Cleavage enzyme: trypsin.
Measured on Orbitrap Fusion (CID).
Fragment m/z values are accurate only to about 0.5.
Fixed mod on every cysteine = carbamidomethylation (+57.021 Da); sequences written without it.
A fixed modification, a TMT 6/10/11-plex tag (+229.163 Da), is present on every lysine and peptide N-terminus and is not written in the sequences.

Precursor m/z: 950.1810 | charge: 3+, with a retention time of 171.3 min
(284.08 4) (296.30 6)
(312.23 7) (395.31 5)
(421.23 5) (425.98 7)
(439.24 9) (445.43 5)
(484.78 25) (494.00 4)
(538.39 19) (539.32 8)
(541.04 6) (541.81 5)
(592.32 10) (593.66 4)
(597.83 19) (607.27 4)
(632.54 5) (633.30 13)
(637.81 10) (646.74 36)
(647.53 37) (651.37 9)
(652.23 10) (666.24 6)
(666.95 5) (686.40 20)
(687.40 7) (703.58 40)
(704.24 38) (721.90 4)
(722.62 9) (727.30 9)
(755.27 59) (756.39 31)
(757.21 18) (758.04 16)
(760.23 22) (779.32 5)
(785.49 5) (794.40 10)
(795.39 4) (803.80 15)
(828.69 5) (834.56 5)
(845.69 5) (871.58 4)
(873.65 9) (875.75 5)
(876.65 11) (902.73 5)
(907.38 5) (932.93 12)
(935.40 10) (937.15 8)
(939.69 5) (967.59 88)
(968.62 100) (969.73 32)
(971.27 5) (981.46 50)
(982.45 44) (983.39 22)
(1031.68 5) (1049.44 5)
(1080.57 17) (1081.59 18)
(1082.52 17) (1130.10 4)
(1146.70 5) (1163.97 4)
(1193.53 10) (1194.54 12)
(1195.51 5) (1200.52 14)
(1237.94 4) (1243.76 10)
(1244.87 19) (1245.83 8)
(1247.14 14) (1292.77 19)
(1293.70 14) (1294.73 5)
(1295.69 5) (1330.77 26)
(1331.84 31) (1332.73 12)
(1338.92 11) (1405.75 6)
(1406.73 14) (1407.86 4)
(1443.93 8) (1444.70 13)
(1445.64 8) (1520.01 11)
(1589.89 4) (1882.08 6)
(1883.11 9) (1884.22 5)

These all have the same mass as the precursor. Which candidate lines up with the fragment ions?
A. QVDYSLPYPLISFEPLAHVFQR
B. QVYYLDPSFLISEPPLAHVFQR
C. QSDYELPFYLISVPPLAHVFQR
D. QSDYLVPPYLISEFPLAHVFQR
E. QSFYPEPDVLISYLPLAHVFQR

The answer is E.

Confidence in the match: 99%
Interpreted peaks: 686.40 [y5] | 967.59 [y8 +PLA] | 1080.57 [y9 +L] | 541.04 [y9²⁺] | 1243.76 [y10 +Y] | 1330.77 [y11 +S] | 1443.93 [y12 +I] | 722.62 [y12²⁺] | 828.69 [y14²⁺ +VL] | 445.43 [b2 +QS] | 592.32 [b3 +F] | 755.27 [b4 +Y] | 981.46 [b6 +PE] | 1193.53 [b8 +PD] | 1292.77 [b9 +V] | 646.74 [b9²⁺] | 1405.75 [b10 +L] | 703.58 [b10²⁺] | 760.23 [b11²⁺ +I] | 803.80 [b12²⁺ +S] | 1882.08 [b14 +YL] | 1200.52 [b19²⁺] | 834.56 [b5-H2O] | 794.40 [b12-H2O²⁺] | 727.30 [a4] | 687.40 [y5 M+1] | 756.39 [b4 M+1] | 1293.70 [b9 M+1]